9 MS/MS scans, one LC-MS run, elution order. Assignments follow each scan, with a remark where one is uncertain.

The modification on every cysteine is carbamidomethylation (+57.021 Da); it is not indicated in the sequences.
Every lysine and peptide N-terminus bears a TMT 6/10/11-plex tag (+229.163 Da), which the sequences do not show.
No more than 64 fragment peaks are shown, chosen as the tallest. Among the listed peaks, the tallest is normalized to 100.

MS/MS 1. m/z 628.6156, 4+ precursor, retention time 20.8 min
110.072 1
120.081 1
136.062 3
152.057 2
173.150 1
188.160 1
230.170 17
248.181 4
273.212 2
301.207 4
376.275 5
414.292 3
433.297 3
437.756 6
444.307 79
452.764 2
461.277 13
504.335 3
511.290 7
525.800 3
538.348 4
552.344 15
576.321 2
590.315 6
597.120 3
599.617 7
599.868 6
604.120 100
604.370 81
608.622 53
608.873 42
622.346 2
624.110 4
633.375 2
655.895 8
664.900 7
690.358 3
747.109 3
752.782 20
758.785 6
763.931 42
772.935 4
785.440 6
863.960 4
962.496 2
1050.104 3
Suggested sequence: AIGSTSKPQES(ph)PKGK (confidence 0.80); AIGS(ph)TSKPQESPKGK (confidence 0.10); AIGSTS(ph)KPQESPKGK (confidence 0.05)
The doubt is over which residue is modified.
Protein match: DNA repair protein XRCC1 (XRCC1, P18887)
Organism: Homo sapiens
Peak labels for the first candidate: y1 +K 376.28, y2 +G 433.30, y4++ +PK 444.31, b1 +A 301.21, b2 +I 414.29, b7++ 552.34, b9++ +PQ 664.90, b9-H2O++ 655.90, b11-H3PO4++ 763.93, a1 273.21, p-H3PO4++++ 604.12, p-H2O++++ 624.11, internal-STSK 633.38, tag ion 230.17, p-H3PO4++++ iso1 604.37

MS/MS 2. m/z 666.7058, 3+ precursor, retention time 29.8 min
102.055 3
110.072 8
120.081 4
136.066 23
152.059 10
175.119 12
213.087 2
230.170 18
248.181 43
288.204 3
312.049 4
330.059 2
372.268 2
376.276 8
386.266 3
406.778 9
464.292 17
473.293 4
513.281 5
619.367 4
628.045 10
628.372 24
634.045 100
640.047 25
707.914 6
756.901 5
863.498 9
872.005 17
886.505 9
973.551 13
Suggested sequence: RKS(ph)DSGVMLPTLR (confidence 0.99)
Theoretical neutral mass: 1997.0899 Da
Protein match: DENN domain-containing protein 5B (DENND5B, Q6ZUT9)
Organism: Homo sapiens
Residues the ladder does not order: R1-K2, S3-D4, S5-L9, P10-T11
Peak labels: y1 +R 175.12, y2 +L 288.20, y9 973.55, b2++ +RK 372.27, b4++ +S(ph)D 513.28, b9++ 756.90, b3-H3PO4++ 406.78, b4-H3PO4++ 464.29, b9-H3PO4++ 707.91, p-H3PO4+++ 634.05, tag ion 230.17

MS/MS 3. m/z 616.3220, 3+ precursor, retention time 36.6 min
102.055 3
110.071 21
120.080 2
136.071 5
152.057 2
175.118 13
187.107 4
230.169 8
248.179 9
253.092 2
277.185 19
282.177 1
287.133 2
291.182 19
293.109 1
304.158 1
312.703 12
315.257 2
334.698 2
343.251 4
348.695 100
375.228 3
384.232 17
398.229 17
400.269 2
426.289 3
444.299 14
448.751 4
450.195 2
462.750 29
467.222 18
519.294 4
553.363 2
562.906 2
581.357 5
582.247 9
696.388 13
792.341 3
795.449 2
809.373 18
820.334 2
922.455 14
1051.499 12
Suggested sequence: LTHDVELNLDYER with an M+1 precursor (confidence 0.90)
Theoretical neutral mass: 1844.9471 Da
Residues the ladder does not order: N8-L9
Peak labels: y1 +R 175.12, y2 +E 304.16, y3 +Y 467.22, y4 +D 582.25, y6 +NL 809.37, y7 +L 922.46, y8 +E 1051.50, b1 +L 343.25, b2 +T 444.30, b3 +H 581.36, b3++ 291.18, b4 +D 696.39, b4++ 348.70, b5 +V 795.45, b5++ 398.23, b6++ +E 462.75, b7++ +L 519.29, y2-NH3 287.13, y3-NH3 450.20, y6-NH3 792.34, b2-H2O 426.29, b3-H2O++ 282.18, a1 315.26, a3 553.36, internal-HD 253.09, internal-YE 293.11, immonium E 102.06, immonium H 110.07, tag ion 230.17

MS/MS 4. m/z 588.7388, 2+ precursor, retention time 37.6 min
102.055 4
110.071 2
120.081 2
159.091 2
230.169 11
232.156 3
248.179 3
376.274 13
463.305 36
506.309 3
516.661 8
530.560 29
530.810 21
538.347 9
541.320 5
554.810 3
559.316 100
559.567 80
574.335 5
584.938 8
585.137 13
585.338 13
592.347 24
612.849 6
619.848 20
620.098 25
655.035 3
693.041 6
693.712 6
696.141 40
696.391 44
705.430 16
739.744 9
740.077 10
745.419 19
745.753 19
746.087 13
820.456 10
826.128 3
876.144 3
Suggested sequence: not identified

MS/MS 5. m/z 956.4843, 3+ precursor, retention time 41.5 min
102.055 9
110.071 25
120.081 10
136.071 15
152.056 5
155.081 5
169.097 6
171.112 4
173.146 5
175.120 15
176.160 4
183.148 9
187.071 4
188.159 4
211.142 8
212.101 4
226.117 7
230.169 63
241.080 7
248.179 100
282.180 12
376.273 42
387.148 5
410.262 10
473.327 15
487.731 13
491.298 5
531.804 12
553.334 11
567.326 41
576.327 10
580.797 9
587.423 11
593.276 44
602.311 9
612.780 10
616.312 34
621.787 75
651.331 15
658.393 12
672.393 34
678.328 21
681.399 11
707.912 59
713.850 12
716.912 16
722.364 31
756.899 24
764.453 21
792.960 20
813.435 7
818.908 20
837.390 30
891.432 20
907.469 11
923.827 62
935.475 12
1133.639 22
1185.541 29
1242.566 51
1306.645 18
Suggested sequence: KYS(ph)WGAPLAIGPGGHDACDK (confidence 0.99)
Theoretical neutral mass: 2866.4446 Da
Protein match: MAP7 domain-containing protein 2 (MAP7D2, Q96T17)
Organism: Homo sapiens
Residues the ladder does not order: Y2-G5, P7-L8, P12-G14
Peak labels: y1 +K 376.27, y2 +D 491.30, y3 +C 651.33, y4 +A 722.36, y5 +D 837.39, y6++ +H 487.73, y9 +PGG 1185.54, y9++ 593.28, y10 +G 1242.57, y10++ 621.79, y11++ +I 678.33, y12++ +A 713.85, y14++ +PL 818.91, b1 +K 587.42, b5++ 580.80, b6++ +A 616.31, b9++ +PLA 756.90, b10++ +I 813.44, y10-H2O++ 612.78, b3-H3PO4++ 410.26, b5-H3PO4++ 531.80, b6-H3PO4 1133.64, b6-H3PO4++ 567.33, b8-H3PO4++ 672.39, b9-H3PO4++ 707.91, b10-H3PO4++ 764.45, b11-H3PO4++ 792.96, p-H3PO4+++ 923.83, internal-GP 155.08, internal-AP 169.10, internal-IG 171.11, internal-PL-CO 183.15, internal-DA 187.07, internal-PL 211.14, internal-GPG 212.10, internal-GAP 226.12, internal-APL 282.18, immonium H 110.07, tag ion 230.17

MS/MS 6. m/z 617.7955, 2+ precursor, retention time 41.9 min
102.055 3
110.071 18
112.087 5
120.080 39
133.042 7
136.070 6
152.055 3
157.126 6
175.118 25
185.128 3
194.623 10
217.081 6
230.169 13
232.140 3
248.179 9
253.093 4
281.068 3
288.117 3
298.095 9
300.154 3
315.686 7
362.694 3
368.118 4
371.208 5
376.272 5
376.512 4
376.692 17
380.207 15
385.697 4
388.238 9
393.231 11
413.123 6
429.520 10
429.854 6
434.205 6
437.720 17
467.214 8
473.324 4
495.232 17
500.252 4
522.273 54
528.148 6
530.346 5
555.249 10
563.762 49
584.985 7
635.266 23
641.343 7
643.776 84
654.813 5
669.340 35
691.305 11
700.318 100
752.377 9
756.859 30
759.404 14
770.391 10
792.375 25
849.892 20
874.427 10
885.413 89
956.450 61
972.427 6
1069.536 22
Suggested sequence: no reliable match

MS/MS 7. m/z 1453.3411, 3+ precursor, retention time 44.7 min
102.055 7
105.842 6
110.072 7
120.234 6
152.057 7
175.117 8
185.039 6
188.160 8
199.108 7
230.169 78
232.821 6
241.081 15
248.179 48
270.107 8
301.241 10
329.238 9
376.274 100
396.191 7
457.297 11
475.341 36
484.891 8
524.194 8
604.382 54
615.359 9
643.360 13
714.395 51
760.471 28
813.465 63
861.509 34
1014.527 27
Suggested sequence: unassigned

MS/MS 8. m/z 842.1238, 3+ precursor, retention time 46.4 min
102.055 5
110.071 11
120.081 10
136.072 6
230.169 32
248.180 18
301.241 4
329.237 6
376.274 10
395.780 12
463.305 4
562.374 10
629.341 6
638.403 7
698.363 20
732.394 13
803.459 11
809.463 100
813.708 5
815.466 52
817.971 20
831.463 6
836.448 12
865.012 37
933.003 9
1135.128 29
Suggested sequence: VGNES(ph)PVQELKQDVSK (confidence 0.90)
Theoretical neutral mass: 2523.3554 Da
Protein match: WD repeat-containing protein 44 (WDR44, Q5JSH3)
Organism: Homo sapiens
Residues the ladder does not order: G2-E4, P6-E9, L10-D13
Peak labels: y1 +K 376.27, y2 +S 463.31, y3 +V 562.37, y7++ 638.40, y11++ 865.01, b1 +V 329.24, b4 +GNE 629.34, b5-H3PO4 698.36, b13-H3PO4++ 933.00, a1 301.24, p-H3PO4+++ 809.46, p-NH3+++ 836.45, immonium E 102.06, tag ion 230.17

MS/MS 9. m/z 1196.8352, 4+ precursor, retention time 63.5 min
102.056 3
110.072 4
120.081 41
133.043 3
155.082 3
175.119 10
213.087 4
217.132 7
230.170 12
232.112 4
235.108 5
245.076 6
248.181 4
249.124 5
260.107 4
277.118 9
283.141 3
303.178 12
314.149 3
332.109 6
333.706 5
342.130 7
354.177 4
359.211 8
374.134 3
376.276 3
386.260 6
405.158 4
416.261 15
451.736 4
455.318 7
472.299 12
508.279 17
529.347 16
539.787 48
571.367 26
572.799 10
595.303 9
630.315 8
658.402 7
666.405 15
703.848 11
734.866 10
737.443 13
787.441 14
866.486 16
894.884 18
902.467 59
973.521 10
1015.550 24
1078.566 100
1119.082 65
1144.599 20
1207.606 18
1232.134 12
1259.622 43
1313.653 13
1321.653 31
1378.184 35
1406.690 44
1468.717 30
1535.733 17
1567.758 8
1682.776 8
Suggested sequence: EIVSEDIEDFEFTPKPEYEGPFCVFNEPDEAHLIQR (confidence 0.99)
Theoretical neutral mass: 4783.3045 Da
Protein match: DNA polymerase epsilon catalytic subunit A (POLE, Q07864)
Organism: Homo sapiens
Residues the ladder does not order: F12-V24, P28-D29
Peak labels: y1 +R 175.12, y2 +Q 303.18, y3 +I 416.26, y4 +L 529.35, y5 +H 666.41, y5++ 333.71, y6 +A 737.44, y7 +E 866.49, y9 +PD 1078.57, y9++ 539.79, y10 +E 1207.61, y11 +N 1321.65, y12 +F 1468.72, y12++ 734.87, b1 +E 359.21, b2 +I 472.30, b3 +V 571.37, b4 +S 658.40, b5 +E 787.44, b6 +D 902.47, b7 +I 1015.55, b8 +E 1144.60, b9 +D 1259.62, b10 +F 1406.69, b11 +E 1535.73, y10-H2O++ 595.30, internal-GP 155.08, internal-PD 213.09, internal-CV-CO 232.11, internal-ED 245.08, internal-FT 249.12, internal-CV 260.11, internal-FE 277.12, internal-SED 332.11, internal-EPD 342.13, internal-PFC 405.16, internal-PK 455.32, internal-PKPEYE 973.52, immonium E 102.06, immonium H 110.07, immonium F 120.08, immonium C(cam) 133.04, tag ion 230.17

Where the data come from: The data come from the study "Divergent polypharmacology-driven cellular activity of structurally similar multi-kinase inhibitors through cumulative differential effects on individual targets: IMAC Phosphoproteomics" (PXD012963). Organism of origin: Homo sapiens. The sample: strain: NCI-H1155; material: cells; health: lung cancer cell line; dose: 1 µM; time: 3 h; extract: IMAC phosphopeptide enrichment; tmt channels: DMSO vehicle, foretinib, cabozantinib (duplicates each). The proteins were cleaved with trypsin. Data were collected on Q Exactive.